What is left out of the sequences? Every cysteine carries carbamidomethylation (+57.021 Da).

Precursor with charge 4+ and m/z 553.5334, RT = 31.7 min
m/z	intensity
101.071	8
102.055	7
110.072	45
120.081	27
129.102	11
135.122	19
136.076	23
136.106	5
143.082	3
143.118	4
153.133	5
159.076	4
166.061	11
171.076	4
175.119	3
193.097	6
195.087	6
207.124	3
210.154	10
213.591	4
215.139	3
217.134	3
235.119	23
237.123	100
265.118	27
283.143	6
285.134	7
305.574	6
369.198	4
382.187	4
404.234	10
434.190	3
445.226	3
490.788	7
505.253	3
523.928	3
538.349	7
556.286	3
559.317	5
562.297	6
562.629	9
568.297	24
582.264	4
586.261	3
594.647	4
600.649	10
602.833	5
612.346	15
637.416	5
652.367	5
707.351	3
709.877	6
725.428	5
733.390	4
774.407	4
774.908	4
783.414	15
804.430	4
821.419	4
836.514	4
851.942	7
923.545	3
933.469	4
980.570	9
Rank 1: TYFPHFDVSHGSAQVK[Label:13C(6)]GHGK[Label:13C(6)]
Match confidence: 99%
Other contenders: nothing close
Modified residues: a heavy SILAC label on K16 and a heavy SILAC label on K20
Chemical formula: C88[13C]12H143N29O28
Bond coverage: 16 of 19
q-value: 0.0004
Labelled peaks: [(237.123, "a2"), (110.072, "imm(H)"), (120.081, "imm(F)"), (265.118, "b2"), (568.297, "y16+++"), (136.076, "imm(Y)"), (235.119, "int PH"), (135.122, "y1-H2O"), (783.414, "y15++"), (210.154, "y2"), (404.234, "y4"), (600.649, "y17+++"), (980.570, "y10"), (101.071, "imm(Q)"), (490.788, "y10++"), (285.134, "int HF"), (851.942, "y16++"), (538.349, "y5"), (195.087, "int HG"), (709.877, "y14++"), (602.833, "y12++"), (153.133, "y1"), (637.416, "y6"), (559.317, "y11++"), (652.367, "y13++"), (136.106, "y1-NH3"), (159.076, "int SA"), (774.908, "y15-NH3++"), (836.514, "y8"), (774.407, "y15-H2O++"), (382.187, "int FPH"), (923.545, "y9"), (207.124, "int PH-CO")]

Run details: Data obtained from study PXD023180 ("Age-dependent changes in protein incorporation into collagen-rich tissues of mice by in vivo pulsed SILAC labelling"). Sample from Mus musculus. The sample: treatment: pulsed SILAC heavy lysine diet. Digestion of the proteins employed trypsin. These are HCD spectra.